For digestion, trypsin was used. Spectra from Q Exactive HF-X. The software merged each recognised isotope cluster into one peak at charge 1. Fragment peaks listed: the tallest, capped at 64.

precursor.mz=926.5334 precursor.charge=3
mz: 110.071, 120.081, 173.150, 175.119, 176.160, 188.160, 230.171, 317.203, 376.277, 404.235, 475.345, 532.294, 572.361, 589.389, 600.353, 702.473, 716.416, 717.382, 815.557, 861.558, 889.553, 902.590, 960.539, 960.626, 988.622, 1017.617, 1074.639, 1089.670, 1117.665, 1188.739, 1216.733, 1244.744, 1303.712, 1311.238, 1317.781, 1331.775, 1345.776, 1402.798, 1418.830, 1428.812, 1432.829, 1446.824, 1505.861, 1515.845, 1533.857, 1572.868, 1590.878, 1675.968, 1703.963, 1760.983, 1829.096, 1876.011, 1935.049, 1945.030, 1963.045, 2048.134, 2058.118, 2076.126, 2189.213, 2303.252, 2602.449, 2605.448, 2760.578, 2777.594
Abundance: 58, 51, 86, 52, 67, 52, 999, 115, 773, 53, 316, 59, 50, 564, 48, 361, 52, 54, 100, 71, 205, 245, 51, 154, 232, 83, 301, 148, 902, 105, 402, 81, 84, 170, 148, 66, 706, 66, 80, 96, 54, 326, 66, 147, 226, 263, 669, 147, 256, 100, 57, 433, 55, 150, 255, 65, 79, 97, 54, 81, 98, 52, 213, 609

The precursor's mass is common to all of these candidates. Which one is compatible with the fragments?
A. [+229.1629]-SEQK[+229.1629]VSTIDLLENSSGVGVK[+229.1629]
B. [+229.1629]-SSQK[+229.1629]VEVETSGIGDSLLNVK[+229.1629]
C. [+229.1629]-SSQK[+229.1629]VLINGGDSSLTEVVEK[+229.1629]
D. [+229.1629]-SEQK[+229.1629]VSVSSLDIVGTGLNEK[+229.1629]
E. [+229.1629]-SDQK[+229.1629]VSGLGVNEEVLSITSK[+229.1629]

Option B. For the b and y ions, the match counts are 7 for A, 29 for B, 6 for C, 4 for D and 2 for E.

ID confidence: high
Interpreted peaks: 230.171: tag ion | 317.203: b1 | 376.277: y1 | 404.235: b2 | 475.345: y2 | 532.294: b3 | 572.361: y3-17 | 589.389: y3 | 600.353: b7-17^2 | 702.473: y4 | 815.557: y5 | 861.558: a4 | 889.553: b4 | 902.590: y6 | 960.626: a5 | 988.622: b5 | 1017.617: y7 | 1074.639: y8 | 1089.670: a6 | 1117.665: b6 | 1188.739: a7 | 1216.733: b7 | 1244.744: y10 | 1317.781: a8 | 1331.775: y11 | 1345.776: b8 | 1418.830: a9 | 1428.812: b9-18 | 1432.829: y12 | 1446.824: b9 | 1505.861: a10 | 1515.845: b10-18 | 1533.857: b10 | 1572.868: b11-18 | 1590.878: b11 | 1675.968: a12 | 1703.963: b12 | 1760.983: b13 | 1876.011: b14 | 1935.049: a15 | 1945.030: b15-18 | 1963.045: b15 | 2048.134: a16 | 2058.118: b16-18 | 2076.126: b16 | 2189.213: b17 | 2303.252: b18 | 2777.594: parent